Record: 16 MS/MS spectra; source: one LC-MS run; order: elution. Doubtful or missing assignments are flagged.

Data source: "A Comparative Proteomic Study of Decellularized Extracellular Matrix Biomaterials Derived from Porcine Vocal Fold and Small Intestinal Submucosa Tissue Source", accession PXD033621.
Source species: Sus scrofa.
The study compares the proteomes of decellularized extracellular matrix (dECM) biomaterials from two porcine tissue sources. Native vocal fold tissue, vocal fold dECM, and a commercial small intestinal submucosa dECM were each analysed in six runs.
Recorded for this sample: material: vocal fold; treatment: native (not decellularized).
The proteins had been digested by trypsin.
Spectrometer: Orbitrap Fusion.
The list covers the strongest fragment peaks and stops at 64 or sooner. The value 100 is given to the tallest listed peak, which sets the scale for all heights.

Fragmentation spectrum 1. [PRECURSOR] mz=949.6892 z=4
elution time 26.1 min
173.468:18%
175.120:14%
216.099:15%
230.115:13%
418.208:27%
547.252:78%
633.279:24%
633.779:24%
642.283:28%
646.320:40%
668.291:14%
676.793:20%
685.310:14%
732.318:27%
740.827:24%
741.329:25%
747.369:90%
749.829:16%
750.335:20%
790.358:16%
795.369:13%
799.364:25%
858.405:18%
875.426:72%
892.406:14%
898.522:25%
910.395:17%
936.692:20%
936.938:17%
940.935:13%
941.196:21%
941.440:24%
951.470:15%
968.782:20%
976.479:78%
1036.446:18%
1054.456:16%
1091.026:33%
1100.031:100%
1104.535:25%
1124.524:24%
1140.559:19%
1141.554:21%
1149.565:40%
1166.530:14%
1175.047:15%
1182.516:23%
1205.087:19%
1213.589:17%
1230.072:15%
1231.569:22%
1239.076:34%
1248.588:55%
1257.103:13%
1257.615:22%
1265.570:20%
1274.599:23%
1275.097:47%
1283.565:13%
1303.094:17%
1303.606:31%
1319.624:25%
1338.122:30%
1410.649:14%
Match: ETEIHGQDGSQTSQVGTGGHIQTQAGSQTQTVEQDR
Est. probability: 99%
Lower-ranked matches: none
Mass error: -1.3 ppm
What each peak is: 175.12: y1, 418.21: y3, 547.25: y4, 646.32: y5, 747.37: y6, 875.43: y7, 976.48: y8, 1104.54: y9, 1248.59: y11, 1319.62: y12, 1100.03: y21(2+), 1149.57: y22(2+), 1213.59: y23(2+), 1257.10: y24(2+), 795.37: b7, 910.40: b8, 1054.46: b10, 1182.52: b11, 1283.57: b12, 642.28: b12(2+), 749.83: b14(2+), 799.36: b15(2+), 1124.52: b22(2+), 1175.05: b23(2+), 1239.08: b24(2+), 1274.60: b25(2+), 1303.09: b26(2+), 1410.65: b28(2+), 858.41: y7-17, 1231.57: y11-17, 1091.03: y21-18(2+), 1140.56: y22-18(2+), 1205.09: y23-17(2+), 1036.45: b10-18, 633.28: b12-18(2+), 676.79: b13-18(2+), 740.83: b14-18(2+), 790.36: b15-18(2+), 1166.53: b23-17(2+), 1230.07: b24-18(2+), 1338.12: b27-17(2+), 216.10: internal SQ, 230.12: internal QT, 633.78: b12-18(2+) 13C, 741.33: b14-18(2+) 13C, 750.34: b14(2+) 13C, 1257.62: y24(2+) 13C, 1275.10: b25(2+) 13C, 1303.61: b26(2+) 13C

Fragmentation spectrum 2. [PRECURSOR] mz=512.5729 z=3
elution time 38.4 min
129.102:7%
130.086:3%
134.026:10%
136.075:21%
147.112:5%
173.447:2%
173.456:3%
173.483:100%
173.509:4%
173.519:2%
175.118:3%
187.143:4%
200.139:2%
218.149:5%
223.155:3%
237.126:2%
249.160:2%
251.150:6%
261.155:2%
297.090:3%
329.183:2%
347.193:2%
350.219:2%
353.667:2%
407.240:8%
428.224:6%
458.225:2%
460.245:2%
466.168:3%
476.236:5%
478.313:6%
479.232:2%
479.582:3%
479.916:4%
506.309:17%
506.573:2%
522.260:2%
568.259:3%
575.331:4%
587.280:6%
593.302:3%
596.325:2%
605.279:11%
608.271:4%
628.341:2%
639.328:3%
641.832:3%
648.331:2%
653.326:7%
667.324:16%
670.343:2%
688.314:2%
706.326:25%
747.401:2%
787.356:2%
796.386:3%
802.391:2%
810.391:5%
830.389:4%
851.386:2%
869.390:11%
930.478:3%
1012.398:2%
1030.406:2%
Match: HLVGVC(+58.01)YTEEEAK
Est. probability: 99%
Lower-ranked matches: none
Mass error: -0.3 ppm
What each peak is: 147.11: y1, 218.15: y2, 347.19: y3, 476.24: y4, 605.28: y5, 706.33: y6, 353.67: y6(2+), 869.39: y7, 1030.41: y8, 251.15: b2, 350.22: b3, 407.24: b4, 506.31: b5, 667.32: b6, 830.39: b7, 129.10: y1-18, 130.09: y1-17, 200.14: y2-18, 329.18: y3-18, 458.23: y4-18, 688.31: y6-18, 851.39: y7-18, 1012.40: y8-18, 223.16: a2, 478.31: a5, 639.33: a6, 802.39: a7, 506.57: parent-18(3+), 136.08: Y immonium

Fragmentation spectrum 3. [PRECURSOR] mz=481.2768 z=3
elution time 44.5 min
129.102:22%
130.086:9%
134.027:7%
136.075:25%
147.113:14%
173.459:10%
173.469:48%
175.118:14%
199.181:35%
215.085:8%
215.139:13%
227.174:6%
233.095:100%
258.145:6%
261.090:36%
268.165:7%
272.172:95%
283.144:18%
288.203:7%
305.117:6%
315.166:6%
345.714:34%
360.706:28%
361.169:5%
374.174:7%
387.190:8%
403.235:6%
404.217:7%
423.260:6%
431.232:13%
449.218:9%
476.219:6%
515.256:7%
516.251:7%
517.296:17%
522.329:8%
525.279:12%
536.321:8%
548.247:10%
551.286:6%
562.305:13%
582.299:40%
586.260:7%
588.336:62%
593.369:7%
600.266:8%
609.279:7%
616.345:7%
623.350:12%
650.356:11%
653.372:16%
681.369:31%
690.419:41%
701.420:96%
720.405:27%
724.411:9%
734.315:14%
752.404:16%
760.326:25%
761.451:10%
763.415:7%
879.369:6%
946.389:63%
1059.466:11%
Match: VRPGDGVAPAVYLK
Est. probability: 98%
Lower-ranked matches: none
Mass error: -0.2 ppm
What each peak is: 147.11: y1, 423.26: y3, 522.33: y4, 593.37: y5, 690.42: y6, 345.71: y6(2+), 761.45: y7, 525.28: b5, 582.30: b6, 681.37: b7, 752.40: b8, 129.10: y1-18, 130.09: y1-17, 283.14: b6-17(2+), 653.37: a7, 724.41: a8, 268.17: internal VAP, 431.23: internal PAVY, 136.08: Y immonium

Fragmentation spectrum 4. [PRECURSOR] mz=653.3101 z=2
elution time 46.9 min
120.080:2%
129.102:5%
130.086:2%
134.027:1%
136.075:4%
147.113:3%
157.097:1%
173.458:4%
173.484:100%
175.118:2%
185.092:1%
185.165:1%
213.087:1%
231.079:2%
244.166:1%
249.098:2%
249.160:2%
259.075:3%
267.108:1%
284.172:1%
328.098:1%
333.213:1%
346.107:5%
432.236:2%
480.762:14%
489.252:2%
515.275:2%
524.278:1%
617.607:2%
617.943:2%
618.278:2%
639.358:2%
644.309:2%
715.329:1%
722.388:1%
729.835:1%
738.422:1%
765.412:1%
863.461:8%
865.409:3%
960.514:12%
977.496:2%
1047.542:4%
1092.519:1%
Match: C(+58.01)PSPPQSAFSVK
Est. probability: 90%
Lower-ranked matches: none
Mass error: -1.1 ppm
What each peak is: 147.11: y1, 333.21: y3, 863.46: y8, 432.24: y8(2+), 960.51: y9, 480.76: y9(2+), 1047.54: y10, 524.28: y10(2+), 259.08: b2, 346.11: b3, 129.10: y1-18, 130.09: y1-17, 515.28: y10-18(2+), 328.10: b3-18, 134.03: a1, 231.08: a2, 644.31: parent-18(2+), 120.08: F immonium

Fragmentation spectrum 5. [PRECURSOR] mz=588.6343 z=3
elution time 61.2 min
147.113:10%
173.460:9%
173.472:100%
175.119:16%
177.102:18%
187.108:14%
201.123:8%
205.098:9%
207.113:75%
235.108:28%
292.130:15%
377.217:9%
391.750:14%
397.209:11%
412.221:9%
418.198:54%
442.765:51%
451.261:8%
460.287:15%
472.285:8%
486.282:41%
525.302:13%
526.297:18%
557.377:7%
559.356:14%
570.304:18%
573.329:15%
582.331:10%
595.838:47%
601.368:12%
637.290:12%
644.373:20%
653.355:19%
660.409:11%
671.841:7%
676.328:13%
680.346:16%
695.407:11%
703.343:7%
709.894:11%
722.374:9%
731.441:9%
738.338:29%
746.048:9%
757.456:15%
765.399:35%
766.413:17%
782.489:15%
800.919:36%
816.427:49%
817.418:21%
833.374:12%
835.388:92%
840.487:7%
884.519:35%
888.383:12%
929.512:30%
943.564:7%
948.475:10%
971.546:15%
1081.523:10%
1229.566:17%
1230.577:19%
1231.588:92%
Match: YAGLKPGELPTC(+58.01)ESLK
Est. probability: 99%
Lower-ranked matches: none
Mass error: -0.0 ppm
What each peak is: 147.11: y1, 637.29: y5, 738.34: y6, 835.39: y7, 418.20: y7(2+), 948.48: y8, 1231.59: y11, 680.35: y12(2+), 765.40: y14(2+), 800.92: y15(2+), 235.11: b2, 292.13: b3, 816.43: b8, 929.51: b9, 207.11: a2, 201.12: internal SL, 397.21: internal PGEL, 412.22: internal KPGE

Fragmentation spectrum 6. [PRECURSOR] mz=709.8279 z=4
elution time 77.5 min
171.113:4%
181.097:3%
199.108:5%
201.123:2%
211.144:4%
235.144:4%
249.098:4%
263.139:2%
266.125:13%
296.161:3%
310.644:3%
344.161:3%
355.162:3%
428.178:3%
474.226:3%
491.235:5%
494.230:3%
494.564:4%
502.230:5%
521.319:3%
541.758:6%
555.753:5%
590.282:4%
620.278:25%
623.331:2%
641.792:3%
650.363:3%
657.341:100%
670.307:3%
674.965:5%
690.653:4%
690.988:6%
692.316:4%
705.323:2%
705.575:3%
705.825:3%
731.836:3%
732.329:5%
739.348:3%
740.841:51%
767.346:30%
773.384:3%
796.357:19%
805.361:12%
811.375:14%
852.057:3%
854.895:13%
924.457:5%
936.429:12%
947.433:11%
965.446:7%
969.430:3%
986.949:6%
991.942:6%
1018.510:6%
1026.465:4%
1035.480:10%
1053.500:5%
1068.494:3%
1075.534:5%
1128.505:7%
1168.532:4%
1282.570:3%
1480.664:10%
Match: HQPQEFPTYVEPTNDEIC(+58.01)EAFRK
Est. probability: 99%
Lower-ranked matches: none
Mass error: +0.5 ppm
What each peak is: 521.32: y4, 650.36: y5, 811.38: y6, 924.46: y7, 1053.50: y8, 1168.53: y9, 1282.57: y10, 641.79: y10(2+), 692.32: y11(2+), 1480.66: y12, 740.84: y12(2+), 494.23: y12(3+), 805.36: y13(2+), 854.90: y14(2+), 936.43: y15(2+), 986.95: y16(2+), 1035.48: y17(2+), 690.65: y17(3+), 266.13: b2, 491.24: b4, 620.28: b5, 310.64: b5(2+), 767.35: b6, 965.45: b8, 1128.51: b9, 731.84: y12-18(2+), 732.33: y12-17(2+), 796.36: y13-18(2+), 1026.47: y17-18(2+), 249.10: b2-17, 947.43: b8-18, 474.23: b8-18(2+), 555.75: b9-18(2+), 670.31: b11-17(2+), 739.35: a6, 705.32: parent-18(4+), 705.58: parent-17(4+), 171.11: internal PT-28, 181.10: internal PT-18, 199.11: internal PT, 235.14: internal YV-28, 263.14: internal YV, 355.16: internal PQE, 428.18: internal PTND, 502.23: internal PQEF, 590.28: internal PTYVE, 494.56: y12(3+) 13C, 690.99: y17(3+) 13C, 705.83: parent-17(4+) 13C

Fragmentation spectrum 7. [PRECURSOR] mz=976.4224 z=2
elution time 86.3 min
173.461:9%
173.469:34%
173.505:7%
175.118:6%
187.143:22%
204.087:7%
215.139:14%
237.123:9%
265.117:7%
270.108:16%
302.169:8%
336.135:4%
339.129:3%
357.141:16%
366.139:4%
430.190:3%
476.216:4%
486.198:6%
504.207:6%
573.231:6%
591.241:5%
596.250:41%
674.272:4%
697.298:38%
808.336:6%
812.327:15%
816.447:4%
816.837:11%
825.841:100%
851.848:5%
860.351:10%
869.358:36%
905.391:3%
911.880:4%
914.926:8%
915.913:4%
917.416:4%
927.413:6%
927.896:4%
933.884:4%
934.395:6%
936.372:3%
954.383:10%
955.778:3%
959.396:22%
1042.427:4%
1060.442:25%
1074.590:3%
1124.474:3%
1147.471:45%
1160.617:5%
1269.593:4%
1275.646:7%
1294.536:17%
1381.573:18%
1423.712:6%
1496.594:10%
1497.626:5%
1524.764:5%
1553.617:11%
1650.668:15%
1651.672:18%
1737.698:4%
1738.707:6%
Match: TLSPGDSFSTFDTPYC(+58.01)R
Est. probability: 99%
Lower-ranked matches: none
Mass error: -0.2 ppm
What each peak is: 175.12: y1, 336.14: y2, 596.25: y4, 697.30: y5, 812.33: y6, 959.40: y7, 1060.44: y8, 1147.47: y9, 1294.54: y10, 1381.57: y11, 1496.59: y12, 1553.62: y13, 1650.67: y14, 825.84: y14(2+), 1737.70: y15, 869.36: y15(2+), 215.14: b2, 302.17: b3, 1042.43: y8-18, 816.84: y14-18(2+), 860.35: y15-18(2+), 187.14: a2, 270.11: internal PGD, 357.14: internal SPGD, 504.21: internal PGDSF, 591.24: internal PGDSFS, 1651.67: y14 13C, 1738.71: y15 13C

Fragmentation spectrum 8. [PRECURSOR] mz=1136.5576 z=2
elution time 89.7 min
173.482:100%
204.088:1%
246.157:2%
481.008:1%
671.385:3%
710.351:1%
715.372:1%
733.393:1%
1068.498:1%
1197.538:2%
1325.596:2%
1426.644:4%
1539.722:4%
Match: ATLGYNILTQEETQSVYDAR
Est. probability: 90%
Lower-ranked matches: none
Mass error: -0.6 ppm
What each peak is: 246.16: y2, 710.35: y6, 1068.50: y9, 1197.54: y10, 1325.60: y11, 1426.64: y12, 1539.72: y13, 733.39: b7, 715.37: b7-18

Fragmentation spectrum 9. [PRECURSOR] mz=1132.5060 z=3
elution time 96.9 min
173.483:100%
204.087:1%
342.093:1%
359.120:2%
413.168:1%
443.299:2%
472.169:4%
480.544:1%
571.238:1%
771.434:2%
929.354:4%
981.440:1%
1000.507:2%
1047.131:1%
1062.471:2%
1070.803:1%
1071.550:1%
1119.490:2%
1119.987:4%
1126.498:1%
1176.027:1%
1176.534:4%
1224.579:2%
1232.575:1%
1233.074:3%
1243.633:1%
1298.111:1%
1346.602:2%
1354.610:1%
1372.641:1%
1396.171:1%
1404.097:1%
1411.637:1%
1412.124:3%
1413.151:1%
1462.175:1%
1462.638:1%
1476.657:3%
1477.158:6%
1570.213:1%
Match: GEASVC(+58.01)VEDWESGDRFTC(+58.01)TVTHTDLPSPLK
Est. probability: 60%
Lower-ranked matches: none
What each peak is: 1224.58: y21(2+), 1346.60: y23(2+), 1396.17: y24(2+), 1476.66: y25(2+), 1126.50: parent-18(3+), 1477.16: y25(2+) 13C

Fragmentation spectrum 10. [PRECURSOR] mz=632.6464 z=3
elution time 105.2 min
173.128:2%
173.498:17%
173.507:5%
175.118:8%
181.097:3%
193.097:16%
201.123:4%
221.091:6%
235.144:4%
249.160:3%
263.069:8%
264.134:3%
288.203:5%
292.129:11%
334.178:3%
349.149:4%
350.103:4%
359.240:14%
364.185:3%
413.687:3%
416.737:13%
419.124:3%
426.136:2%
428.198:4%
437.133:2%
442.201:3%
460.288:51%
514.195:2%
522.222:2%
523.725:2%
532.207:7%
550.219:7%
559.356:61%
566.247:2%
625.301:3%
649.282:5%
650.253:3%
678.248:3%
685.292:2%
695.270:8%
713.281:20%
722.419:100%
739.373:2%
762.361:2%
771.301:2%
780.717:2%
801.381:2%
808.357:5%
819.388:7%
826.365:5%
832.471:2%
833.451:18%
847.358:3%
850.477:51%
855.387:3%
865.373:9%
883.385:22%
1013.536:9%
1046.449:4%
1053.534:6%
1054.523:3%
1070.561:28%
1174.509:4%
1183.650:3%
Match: M(+15.99)DSSLYLGYQYVTALR
Est. probability: 99%
Lower-ranked matches: none
Mass error: +2.0 ppm
What each peak is: 175.12: y1, 288.20: y2, 359.24: y3, 460.29: y4, 559.36: y5, 722.42: y6, 850.48: y7, 1013.54: y8, 1070.56: y9, 1183.65: y10, 263.07: b2, 350.10: b3, 437.13: b4, 550.22: b5, 713.28: b6, 826.37: b7, 883.39: b8, 1046.45: b9, 1174.51: b10, 832.47: y7-18, 833.45: y7-17, 416.74: y7-18(2+), 1053.53: y9-17, 419.12: b4-18, 532.21: b5-18, 649.28: b6-64, 695.27: b6-18, 762.36: b7-64, 808.36: b7-18, 819.39: b8-64, 865.37: b8-18, 522.22: a5, 855.39: a8, 173.13: internal SL-28, 193.10: internal GY-28, 201.12: internal SL, 221.09: internal GY, 264.13: internal YQ-28, 292.13: internal YQ, 334.18: internal YLG, 349.15: internal GYQ, 364.19: internal SLY

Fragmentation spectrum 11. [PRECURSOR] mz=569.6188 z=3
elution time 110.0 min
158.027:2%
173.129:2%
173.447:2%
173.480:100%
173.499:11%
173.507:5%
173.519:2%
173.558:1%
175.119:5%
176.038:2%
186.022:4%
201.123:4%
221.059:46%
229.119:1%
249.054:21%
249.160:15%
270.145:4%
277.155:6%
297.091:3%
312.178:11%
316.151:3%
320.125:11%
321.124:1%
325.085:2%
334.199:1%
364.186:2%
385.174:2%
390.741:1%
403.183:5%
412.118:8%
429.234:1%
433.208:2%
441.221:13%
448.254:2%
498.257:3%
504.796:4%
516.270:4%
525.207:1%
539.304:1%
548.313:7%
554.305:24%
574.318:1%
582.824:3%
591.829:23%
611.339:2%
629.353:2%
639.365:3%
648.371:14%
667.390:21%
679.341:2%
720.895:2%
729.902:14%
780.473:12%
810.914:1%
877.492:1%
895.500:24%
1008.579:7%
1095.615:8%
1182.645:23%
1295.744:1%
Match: SC(+58.01)YLSSLDLLLEHR
Est. probability: 99%
Lower-ranked matches: none
Mass error: +0.0 ppm
What each peak is: 175.12: y1, 312.18: y2, 441.22: y3, 554.31: y4, 667.39: y5, 334.20: y5(2+), 780.47: y6, 390.74: y6(2+), 895.50: y7, 448.25: y7(2+), 1008.58: y8, 504.80: y8(2+), 1095.62: y9, 548.31: y9(2+), 1182.65: y10, 591.83: y10(2+), 1295.74: y11, 648.37: y11(2+), 729.90: y12(2+), 249.05: b2, 412.12: b3, 525.21: b4, 877.49: y7-18, 539.30: y9-18(2+), 582.82: y10-18(2+), 639.37: y11-18(2+), 720.90: y12-18(2+), 221.06: a2, 173.13: internal LS-28, 201.12: internal LS, 229.12: internal LD, 249.16: internal YL-28, 277.16: internal YL, 297.09: internal C(+58.01)Y-28, 316.15: internal SLD, 325.09: internal C(+58.01)Y, 364.19: internal YLS, 403.18: internal SSLD, 429.23: internal SLDL

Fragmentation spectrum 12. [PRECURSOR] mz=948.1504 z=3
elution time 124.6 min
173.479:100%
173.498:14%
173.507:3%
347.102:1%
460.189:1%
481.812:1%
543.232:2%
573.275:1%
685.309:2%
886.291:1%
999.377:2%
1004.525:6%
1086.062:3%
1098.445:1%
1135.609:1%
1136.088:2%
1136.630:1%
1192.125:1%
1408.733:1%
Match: GC(+58.01)QLLVYPGAFNLTTGPAHWELLQR
Est. probability: 90%
Lower-ranked matches: none
Mass error: +0.8 ppm
Protein's organism: Sus scrofa
What each peak is: 1408.73: y12, 1004.53: y18(2+), 1086.06: y19(2+), 1135.61: y20(2+), 1192.13: y21(2+), 347.10: b3, 460.19: b4, 573.28: b5

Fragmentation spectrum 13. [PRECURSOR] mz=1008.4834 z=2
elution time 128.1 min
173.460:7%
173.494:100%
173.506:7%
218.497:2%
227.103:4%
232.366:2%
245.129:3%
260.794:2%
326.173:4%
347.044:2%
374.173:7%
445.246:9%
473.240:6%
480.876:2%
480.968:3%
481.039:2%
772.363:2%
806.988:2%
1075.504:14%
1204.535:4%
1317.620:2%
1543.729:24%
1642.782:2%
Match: FPEVPELEPLGPMC(+58.01)PFR
Est. probability: 90%
Lower-ranked matches: none
Mass error: -0.5 ppm
What each peak is: 1075.50: y9, 1204.54: y10, 1317.62: y11, 1543.73: y13, 772.36: y13(2+), 1642.78: y14, 245.13: b2, 374.17: b3, 473.24: b4, 445.25: a4, 326.17: internal PEV

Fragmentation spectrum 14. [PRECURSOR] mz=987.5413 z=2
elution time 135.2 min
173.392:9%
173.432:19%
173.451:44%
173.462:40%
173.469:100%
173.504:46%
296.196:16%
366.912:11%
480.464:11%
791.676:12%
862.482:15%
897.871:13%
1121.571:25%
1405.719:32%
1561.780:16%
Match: ITVVGVGQVGMAC(+58.01)AISILGK
Est. probability: 60%
Lower-ranked matches: none
What each peak is: 862.48: y8, 1121.57: y11, 1405.72: y14, 1561.78: y16, 296.20: b3-18

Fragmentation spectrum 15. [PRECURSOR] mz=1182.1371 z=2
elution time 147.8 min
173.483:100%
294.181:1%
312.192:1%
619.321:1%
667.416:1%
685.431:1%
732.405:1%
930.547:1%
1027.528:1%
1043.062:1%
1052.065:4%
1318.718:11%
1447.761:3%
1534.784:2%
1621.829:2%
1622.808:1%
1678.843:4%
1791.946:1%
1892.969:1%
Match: IFPLTLGSSEPAGYVVIAC(+58.01)LVR
Est. probability: 99%
Lower-ranked matches: none
Mass error: -0.4 ppm
What each peak is: 619.32: y5, 732.41: y6, 930.55: y8, 1318.72: y12, 1447.76: y13, 1534.78: y14, 1621.83: y15, 1678.84: y16, 1791.95: y17, 1892.97: y18, 1052.07: y20(2+), 685.43: b6, 1043.06: y20-18(2+), 667.42: b6-18, 1027.53: b10-18, 294.18: internal PLT-18, 312.19: internal PLT

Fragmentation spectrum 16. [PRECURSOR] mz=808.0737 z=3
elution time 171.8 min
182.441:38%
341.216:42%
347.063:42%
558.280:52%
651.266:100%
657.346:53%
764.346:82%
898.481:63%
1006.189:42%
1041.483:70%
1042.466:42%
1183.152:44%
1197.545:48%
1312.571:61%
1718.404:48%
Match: SEVELVQIVIDGVNYLVDC(+58.01)EK
Est. probability: 90%
Lower-ranked matches: none
Mass error: +0.3 ppm
What each peak is: 651.27: y5, 764.35: y6, 1197.55: y10, 1312.57: y11, 558.28: b5, 657.35: b6, 898.48: b8, 341.22: internal LVQ